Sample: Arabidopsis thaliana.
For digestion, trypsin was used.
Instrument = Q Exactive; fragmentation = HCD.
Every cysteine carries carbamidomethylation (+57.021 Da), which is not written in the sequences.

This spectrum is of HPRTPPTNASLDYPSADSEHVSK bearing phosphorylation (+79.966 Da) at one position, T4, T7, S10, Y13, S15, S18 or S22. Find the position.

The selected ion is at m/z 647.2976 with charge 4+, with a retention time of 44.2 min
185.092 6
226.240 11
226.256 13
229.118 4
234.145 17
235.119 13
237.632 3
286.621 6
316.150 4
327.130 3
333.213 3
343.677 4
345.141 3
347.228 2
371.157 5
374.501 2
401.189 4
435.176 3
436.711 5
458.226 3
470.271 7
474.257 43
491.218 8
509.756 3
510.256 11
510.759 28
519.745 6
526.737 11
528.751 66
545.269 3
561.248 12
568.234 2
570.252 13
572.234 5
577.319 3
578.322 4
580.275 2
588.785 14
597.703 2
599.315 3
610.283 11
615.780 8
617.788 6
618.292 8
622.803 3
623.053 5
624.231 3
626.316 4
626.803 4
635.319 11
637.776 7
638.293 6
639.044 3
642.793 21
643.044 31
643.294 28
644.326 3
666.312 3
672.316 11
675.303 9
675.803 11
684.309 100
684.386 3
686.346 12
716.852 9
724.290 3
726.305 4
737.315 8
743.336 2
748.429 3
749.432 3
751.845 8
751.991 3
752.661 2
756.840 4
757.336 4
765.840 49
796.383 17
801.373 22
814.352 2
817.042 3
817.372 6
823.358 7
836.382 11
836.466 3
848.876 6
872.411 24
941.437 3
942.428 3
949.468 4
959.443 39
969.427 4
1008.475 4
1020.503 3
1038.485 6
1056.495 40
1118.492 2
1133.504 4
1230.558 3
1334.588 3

So it is T4: HPRT[Phospho]PPTNASLDYPSADSEHVSK. A fit to b4++ at 286.621, b4 at 572.234 and y19+++ at 672.316 is obtained with T4 and not with T7. The site that agrees with b8++ at 491.218, b9++ at 526.737 and y19+++ at 672.316 is T4 and not S10. b9++ at 526.737, b10++ at 570.252 and b12++ at 684.309 can be explained by T4 but not by Y13.

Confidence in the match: secure
Annotated peaks: internal PS at 185.092, internal LD at 229.118, y2 at 234.145, b2 at 235.119, b4-H3PO4++ at 237.632, b4++ at 286.621, internal SLD at 316.150, y3 at 333.213, y6++ at 343.677, internal PSAD at 371.157, y7++ at 401.189, internal PRT[Phospho] at 435.176, y8++ at 436.711, y4 at 470.271, b4-H3PO4 at 474.257, b8++ at 491.218, y10-H2O++ at 519.745, b9++ at 526.737, y10++ at 528.751, b10-H2O++ at 561.248, b10++ at 570.252, b4 at 572.234, y5 at 599.315, y11++ at 610.283, b11-H2O++ at 617.788, b11-H2O++ isotope at 618.292, precursor-H3PO4++++ at 622.803, precursor-H3PO4++++ isotope at 623.053, b12-H3PO4++ at 635.319, precursor-H2O++++ at 642.793, precursor-NH3++++ at 643.044, precursor-NH3++++ isotope at 643.294, y19+++ at 672.316, b12-H2O++ at 675.303, b12-H2O++ isotope at 675.803, b12++ at 684.309, y6 at 686.346, b13-H3PO4++ at 716.852, b20+++ at 751.991, b13-H2O++ at 756.840, b13-H2O++ isotope at 757.336, b13++ at 765.840, y7 at 801.373, y22+++ at 817.042, y22+++ isotope at 817.372, b15-H2O++ at 848.876, y8 at 872.411, y9-H2O at 941.437, y9 at 959.443, y10-H2O at 1038.485, y10 at 1056.495, y12 at 1334.588